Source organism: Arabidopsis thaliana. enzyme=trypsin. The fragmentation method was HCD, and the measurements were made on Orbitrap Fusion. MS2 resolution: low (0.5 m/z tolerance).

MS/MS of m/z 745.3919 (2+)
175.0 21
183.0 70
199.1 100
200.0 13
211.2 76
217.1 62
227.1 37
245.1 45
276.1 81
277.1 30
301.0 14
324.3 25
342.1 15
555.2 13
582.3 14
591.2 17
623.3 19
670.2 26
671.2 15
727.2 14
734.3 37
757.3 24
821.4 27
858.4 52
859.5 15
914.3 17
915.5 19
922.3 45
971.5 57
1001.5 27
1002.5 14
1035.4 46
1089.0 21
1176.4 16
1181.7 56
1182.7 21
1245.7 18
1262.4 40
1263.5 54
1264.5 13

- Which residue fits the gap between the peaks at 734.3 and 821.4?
  Gap: 87.1 | Match: serine (S) | Residue mass: 87.0

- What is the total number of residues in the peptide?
  It has 13 residues.

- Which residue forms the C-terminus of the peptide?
  R (arginine).

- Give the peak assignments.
  175.0 y1
734.3 y6
821.4 y7
922.3 y8
1035.4 y9
1245.7 y11
623.3 y11++
245.1 b2
342.1 b3
227.1 b2-H2O
217.1 a2

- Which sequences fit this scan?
  PFPLLTSPVEM[Oxidation]SR
Confidence: 0.99

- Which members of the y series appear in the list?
  y1, y6, y7, y8, y9 and y11.